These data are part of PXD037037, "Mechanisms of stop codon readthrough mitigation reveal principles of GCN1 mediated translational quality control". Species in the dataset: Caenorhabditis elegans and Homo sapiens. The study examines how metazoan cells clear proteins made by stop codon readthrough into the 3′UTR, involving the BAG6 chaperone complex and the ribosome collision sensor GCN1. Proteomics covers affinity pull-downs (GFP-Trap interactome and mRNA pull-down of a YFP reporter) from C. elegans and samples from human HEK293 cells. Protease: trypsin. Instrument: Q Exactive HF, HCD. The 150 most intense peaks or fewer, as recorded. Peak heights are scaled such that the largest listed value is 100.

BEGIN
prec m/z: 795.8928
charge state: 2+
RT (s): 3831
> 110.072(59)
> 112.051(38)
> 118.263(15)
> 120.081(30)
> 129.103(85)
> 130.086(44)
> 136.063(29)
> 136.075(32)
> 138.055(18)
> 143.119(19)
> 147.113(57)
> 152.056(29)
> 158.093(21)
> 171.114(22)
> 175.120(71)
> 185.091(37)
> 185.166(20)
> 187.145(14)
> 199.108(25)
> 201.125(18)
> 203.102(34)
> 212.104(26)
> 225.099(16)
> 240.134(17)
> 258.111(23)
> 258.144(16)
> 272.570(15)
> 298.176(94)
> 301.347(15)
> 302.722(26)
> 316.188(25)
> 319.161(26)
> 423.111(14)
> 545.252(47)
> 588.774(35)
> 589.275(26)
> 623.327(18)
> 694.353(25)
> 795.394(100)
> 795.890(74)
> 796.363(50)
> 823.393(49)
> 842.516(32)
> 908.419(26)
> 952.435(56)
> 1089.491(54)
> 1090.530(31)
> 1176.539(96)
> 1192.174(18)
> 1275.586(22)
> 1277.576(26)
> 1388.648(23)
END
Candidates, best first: {"TTIVSHEEAEATFR": "very strong"}
Mods: none | Matched intensity: 48% | Bonds covered: 9 of 13 | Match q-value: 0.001 | Protein: TNFR-Cys domain-containing protein (CELE_T02C5.1, H2L0K1) | Protein positions: 221-234 | Precursor neutral mass: 1589.771 Da | Order not shown by the fragments: E10-F13
Peak annotations: y10 = 1176.54, b3-H2O = 298.18, parent++ = 795.89, y1 = 175.12, immonium H = 110.07, y8 = 952.44, y9 = 1089.49, y7 = 823.39, y9++ = 545.25, b2-H2O = 185.09, y10++ = 588.77, b2 = 203.10, immonium F = 120.08, y10++ iso1 = 589.28, b3 = 316.19, y6 = 694.35, y11 = 1275.59, y1-NH3 = 158.09, y5 = 623.33, internal SH = 225.10